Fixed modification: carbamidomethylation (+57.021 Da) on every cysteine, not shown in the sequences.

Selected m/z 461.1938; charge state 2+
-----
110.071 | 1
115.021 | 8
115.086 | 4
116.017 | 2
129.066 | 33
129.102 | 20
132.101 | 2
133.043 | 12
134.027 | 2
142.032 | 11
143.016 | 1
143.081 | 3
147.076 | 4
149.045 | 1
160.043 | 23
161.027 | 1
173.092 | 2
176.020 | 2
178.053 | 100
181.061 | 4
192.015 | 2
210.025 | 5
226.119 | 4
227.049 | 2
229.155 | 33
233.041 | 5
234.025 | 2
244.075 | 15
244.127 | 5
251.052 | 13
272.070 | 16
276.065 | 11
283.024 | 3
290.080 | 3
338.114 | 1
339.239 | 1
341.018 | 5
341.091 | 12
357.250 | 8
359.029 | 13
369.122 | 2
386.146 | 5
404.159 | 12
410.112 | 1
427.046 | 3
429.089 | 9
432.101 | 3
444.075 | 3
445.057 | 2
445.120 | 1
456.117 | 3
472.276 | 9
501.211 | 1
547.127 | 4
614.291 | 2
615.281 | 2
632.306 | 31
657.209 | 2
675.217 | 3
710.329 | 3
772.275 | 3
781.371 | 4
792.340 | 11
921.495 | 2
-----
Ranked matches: {"ECCDKPL": "99%"}
Monoisotopic mass: 920.3732 Da
Mass error: -0.2 ppm
Explained intensity: 30%
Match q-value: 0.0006
Organism: Bos taurus
Specificity: one end was not made by the enzyme
Annotation:
132.10 y1
229.16 y2
357.25 y3
472.28 y4
632.31 y5
792.34 y6
290.08 b2
339.24 y3-H2O
614.29 y5-H2O
615.28 y5-NH3
272.07 b2-H2O
432.10 b3-H2O
547.13 b4-H2O
675.22 b5-H2O
338.11 b5-H2O++
772.28 b6-H2O
404.16 CDK internal
501.21 CDKP internal
133.04 C(cam) immonium

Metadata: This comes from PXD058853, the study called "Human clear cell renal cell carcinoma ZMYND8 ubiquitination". The sample under study is from Homo sapiens. Conditions of this sample: strain: HEK293T; material: cell lysate immunoprecipitate; genotype: overexpression of tagged ZMYND8, ubiquitin and SPOP. Digestion protease: trypsin. The peptides were measured on LTQ Orbitrap Elite. Fragment m/z values are singly charged equivalents where a charge could be assigned, and as recorded otherwise.